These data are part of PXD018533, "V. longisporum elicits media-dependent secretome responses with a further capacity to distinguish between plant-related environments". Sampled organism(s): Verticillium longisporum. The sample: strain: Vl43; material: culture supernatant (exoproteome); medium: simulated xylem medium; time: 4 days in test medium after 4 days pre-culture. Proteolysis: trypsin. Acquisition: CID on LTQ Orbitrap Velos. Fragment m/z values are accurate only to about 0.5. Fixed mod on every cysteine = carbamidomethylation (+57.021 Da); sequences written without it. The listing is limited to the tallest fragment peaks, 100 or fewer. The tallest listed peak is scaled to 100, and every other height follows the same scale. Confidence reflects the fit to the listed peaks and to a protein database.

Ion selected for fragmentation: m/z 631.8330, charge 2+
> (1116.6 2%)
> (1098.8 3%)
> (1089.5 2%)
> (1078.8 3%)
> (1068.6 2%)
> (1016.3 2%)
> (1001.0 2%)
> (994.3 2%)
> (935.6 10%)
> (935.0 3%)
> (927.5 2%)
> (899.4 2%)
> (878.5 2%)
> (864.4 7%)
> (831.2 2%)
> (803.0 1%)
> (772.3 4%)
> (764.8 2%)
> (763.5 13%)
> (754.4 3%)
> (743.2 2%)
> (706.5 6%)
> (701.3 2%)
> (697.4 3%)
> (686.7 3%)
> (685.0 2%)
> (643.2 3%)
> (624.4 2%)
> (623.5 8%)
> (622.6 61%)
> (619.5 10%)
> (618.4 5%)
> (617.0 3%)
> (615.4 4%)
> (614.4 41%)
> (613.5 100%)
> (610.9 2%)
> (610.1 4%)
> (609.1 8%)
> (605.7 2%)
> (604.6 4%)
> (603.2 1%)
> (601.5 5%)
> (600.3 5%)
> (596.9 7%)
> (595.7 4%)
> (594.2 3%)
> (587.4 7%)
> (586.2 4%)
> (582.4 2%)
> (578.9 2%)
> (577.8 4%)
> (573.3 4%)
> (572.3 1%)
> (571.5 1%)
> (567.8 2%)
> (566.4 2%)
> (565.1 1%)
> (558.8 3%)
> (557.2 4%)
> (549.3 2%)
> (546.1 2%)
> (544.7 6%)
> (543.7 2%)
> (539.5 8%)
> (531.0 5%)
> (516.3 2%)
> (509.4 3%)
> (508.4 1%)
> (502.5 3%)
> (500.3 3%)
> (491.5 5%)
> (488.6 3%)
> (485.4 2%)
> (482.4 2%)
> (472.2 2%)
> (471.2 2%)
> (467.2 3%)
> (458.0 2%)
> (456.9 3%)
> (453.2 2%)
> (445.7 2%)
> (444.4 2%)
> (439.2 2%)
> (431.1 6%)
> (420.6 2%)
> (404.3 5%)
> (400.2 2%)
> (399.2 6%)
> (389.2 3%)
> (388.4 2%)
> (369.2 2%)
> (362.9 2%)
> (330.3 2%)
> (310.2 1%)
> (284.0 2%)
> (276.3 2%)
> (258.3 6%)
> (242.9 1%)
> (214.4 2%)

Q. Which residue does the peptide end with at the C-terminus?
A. Lysine [K].

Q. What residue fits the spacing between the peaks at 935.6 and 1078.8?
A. Observed difference: 143.2. Matching residue: glutamate (E) with methylation. Residue mass: 143.1.

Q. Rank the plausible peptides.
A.
1. ALE(me)ATGSQSGTVK, probability 90%

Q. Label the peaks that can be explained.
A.
| m/z | ion |
|---|---|
| 404.3 | y4 |
| 491.5 | y5 |
| 619.5 | y6 |
| 706.5 | y7 |
| 763.5 | y8 |
| 864.4 | y9 |
| 935.6 | y10 |
| 1078.8 | y11 |
| 399.2 | b4 |
| 500.3 | b5 |
| 557.2 | b6 |
| 1116.6 | b12 |
| 601.5 | y6-H2O |
| 482.4 | b5-H2O |
| 539.5 | b6-H2O |
| 754.4 | b8-H2O |
| 899.4 | b10-NH3 |
| 1098.8 | b12-H2O |
| 622.6 | precursor-H2O²⁺ |
| 400.2 | b4 M+1 |

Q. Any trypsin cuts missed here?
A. The peptide contains none.

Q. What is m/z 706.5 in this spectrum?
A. m/z 706.5 is labelled y7, which refers to the last 7 residues (SQSGTVK), charge 1+.

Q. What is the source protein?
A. Peptidyl-prolyl cis-trans isomerase (BN1723_014158, A0A0G4M2X5), residues 226 to 238 (not unique: other genes encoding it, 5).

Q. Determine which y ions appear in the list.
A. y4, y5, y6, y7, y8, y9, y10 and y11.